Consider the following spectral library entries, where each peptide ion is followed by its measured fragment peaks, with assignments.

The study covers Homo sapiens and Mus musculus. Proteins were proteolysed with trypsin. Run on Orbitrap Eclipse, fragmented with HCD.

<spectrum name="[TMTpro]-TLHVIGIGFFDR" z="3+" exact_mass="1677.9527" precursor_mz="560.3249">
<mz>120.081 136.076 143.118 149.573 149.581 149.586 149.590 149.595 149.599 149.603 149.608 149.613 149.618 149.622 149.627 149.631 149.635 149.644 158.092 175.119 177.102 181.478 185.165 205.097 209.140 228.134 263.102 273.119 314.709 328.205 328.706 347.207 362.236 364.243 378.240 378.268 388.252 404.283 405.259 406.262 418.298 420.188 451.320 463.292 475.320 491.352 501.336 518.344 519.346 520.807 584.283 624.278 628.411 641.304 656.405 674.417 754.388 776.372 794.382 811.410 814.450 907.465 924.493 1023.563</mz>
<intensity>11 3 2 2 3 2 4 6 4 12 17 10 5 6 4 2 2 2 4 19 3 24 4 4 3 3 3 3 9 3 46 3 3 3 5 3 4 2 3 32 2 5 6 2 4 13 9 7 100 3 2 3 7 13 18 3 5 2 3 38 4 2 40 11</intensity>
<label>"imm. F" "" "" "" "" "" "" "" "" "" "" "" "" "" "" "" "" "" "y1-NH3" "y1" "internal GF-CO" "" "" "internal GF" "" "internal GIG" "internal FD" "y2-NH3" "" "" "b3^2" "" "" "" "b4^2" "a1" "" "" "" "b1" "" "y3-NH3" "" "b6^2" "" "a2" "b2-H2O" "" "b2" "" "y4" "y5-NH3" "a3" "y5" "b3" "" "y6" "" "y7-NH3" "y7" "" "y8-NH3" "y8" "y9"</label>
</spectrum>
Posterior probability: 99%

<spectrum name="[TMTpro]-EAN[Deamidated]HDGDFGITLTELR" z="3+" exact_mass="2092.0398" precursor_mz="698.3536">
<mz>120.081 158.092 169.134 175.119 181.476 183.149 187.144 197.128 215.139 225.098 230.170 231.098 233.180 236.067 253.093 271.177 272.161 288.203 305.215 324.131 356.191 365.196 379.194 400.715 418.299 425.142 427.702 434.257 436.707 440.283 451.320 465.218 505.294 513.726 518.294 522.321 522.732 573.263 580.363 582.268 591.307 615.771 620.321 624.777 631.378 709.406 722.837 732.425 757.380 766.336 822.489 845.508 851.425 858.504 879.420 902.530 907.487 919.541 978.489 1005.573 1049.598 1164.625 1221.646 1336.672</mz>
<intensity>12 6 6 27 29 8 6 7 8 5 8 5 5 4 15 10 5 39 9 4 9 19 20 8 10 8 5 25 37 4 13 11 11 14 12 6 56 7 5 7 7 7 100 16 12 7 4 40 4 16 4 10 7 4 14 40 7 7 6 4 36 8 26 18</intensity>
<label>"imm. F" "y1-NH3" "" "y1" "" "" "internal IT-CO" "internal IT-H2O" "internal IT" "internal N[Deamidated]H-CO" "" "internal TE" "" "" "internal N[Deamidated]H" "y2-NH3" "internal GIT" "y2" "cleaved tag" "internal AN[Deamidated]H" "" "" "b4^2" "" "" "internal N[Deamidated]HDG" "b5-H2O^2" "b1" "b5^2" "" "" "b6^2" "b2" "b7-H2O^2" "y4" "" "b7^2" "" "" "" "" "b9-H2O^2" "b3" "b9^2" "y5" "" "b11-H2O^2" "y6" "b4" "" "" "y7" "" "" "" "y8" "" "" "" "" "y9" "y10" "y11" "y12"</label>
</spectrum>
Posterior probability: 99%

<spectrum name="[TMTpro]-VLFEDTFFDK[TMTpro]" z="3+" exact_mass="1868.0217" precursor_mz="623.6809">
<mz>120.081 136.076 155.081 157.134 158.092 169.133 171.076 175.119 181.472 181.479 183.149 185.092 185.128 197.128 199.071 201.123 211.144 213.087 217.082 221.128 227.066 229.118 230.170 233.180 235.108 245.077 249.123 261.160 267.149 277.118 292.093 300.155 304.230 305.214 310.103 318.145 323.225 376.288 388.288 392.145 404.283 418.298 424.288 434.257 451.320 452.283 517.367 538.298 566.347 620.375 636.440 637.367 644.392 664.435 713.415 734.420 765.483 793.477 795.379 860.481 864.442 908.504 991.541 1009.550</mz>
<intensity>100 7 2 3 3 6 3 7 13 38 2 2 3 3 8 9 3 2 4 5 8 3 9 6 3 3 4 2 5 6 3 9 3 20 5 3 4 10 6 5 50 4 6 4 44 16 58 3 44 5 7 2 3 35 28 2 3 13 2 3 3 29 14 7</intensity>
<label>"imm. F" "" "" "" "" "" "" "" "" "" "" "" "" "" "internal DT-H2O" "" "" "" "internal DT" "internal TF-CO" "internal ED-H2O" "" "" "" "" "internal ED" "internal TF" "internal LF" "" "internal FE" "" "" "" "cleaved tag" "" "" "" "a1" "" "internal FED" "b1" "" "" "" "y1" "" "b2" "" "y2" "" "a3" "" "" "b3" "y3" "" "a4" "b4" "" "y4" "" "b5" "b6-H2O" "b6"</label>
</spectrum>
Posterior probability: 99%